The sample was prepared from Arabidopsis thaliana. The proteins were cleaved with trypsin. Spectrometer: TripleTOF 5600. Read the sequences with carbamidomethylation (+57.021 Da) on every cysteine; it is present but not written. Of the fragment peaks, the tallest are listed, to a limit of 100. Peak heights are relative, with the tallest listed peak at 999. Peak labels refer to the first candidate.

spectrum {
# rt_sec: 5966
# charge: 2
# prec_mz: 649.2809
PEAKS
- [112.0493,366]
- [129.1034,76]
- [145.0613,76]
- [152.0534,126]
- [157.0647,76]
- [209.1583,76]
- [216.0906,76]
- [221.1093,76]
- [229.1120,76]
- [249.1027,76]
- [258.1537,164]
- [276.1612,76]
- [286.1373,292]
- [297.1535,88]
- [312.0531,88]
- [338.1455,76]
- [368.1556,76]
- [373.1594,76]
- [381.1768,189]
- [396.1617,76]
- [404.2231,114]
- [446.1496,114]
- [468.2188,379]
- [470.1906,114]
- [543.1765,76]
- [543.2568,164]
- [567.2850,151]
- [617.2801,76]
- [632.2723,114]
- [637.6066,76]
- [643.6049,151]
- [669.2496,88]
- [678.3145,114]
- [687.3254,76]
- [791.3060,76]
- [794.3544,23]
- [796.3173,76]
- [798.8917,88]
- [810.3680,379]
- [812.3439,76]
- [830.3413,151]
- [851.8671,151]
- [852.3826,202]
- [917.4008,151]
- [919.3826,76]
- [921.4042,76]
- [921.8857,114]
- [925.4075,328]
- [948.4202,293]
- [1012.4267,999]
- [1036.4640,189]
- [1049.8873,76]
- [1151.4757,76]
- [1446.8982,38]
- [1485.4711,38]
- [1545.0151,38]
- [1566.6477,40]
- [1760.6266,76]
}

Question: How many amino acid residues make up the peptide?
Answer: Number of residues: 12.

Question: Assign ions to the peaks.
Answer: y(1)-H2O (129.1034) | a(2) (145.0613) | b(3) (286.1373) | y(3) (381.1768) | int. SDDQ (446.1496) | y(4) (468.2188) | b(5)-H2O (470.1906) | y(5) (567.2850) | parent-CH4SO 2+ (617.2801) | y(6)-NH3 (678.3145) | y(7) (810.3680) | b(8)-H2O (812.3439) | b(8) (830.3413) | b(9) (917.4008) | y(8) (925.4075) | y(9) (1012.4267)

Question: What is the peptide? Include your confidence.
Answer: DGLSDDQVSSM[Oxidation]K (confident, 99%)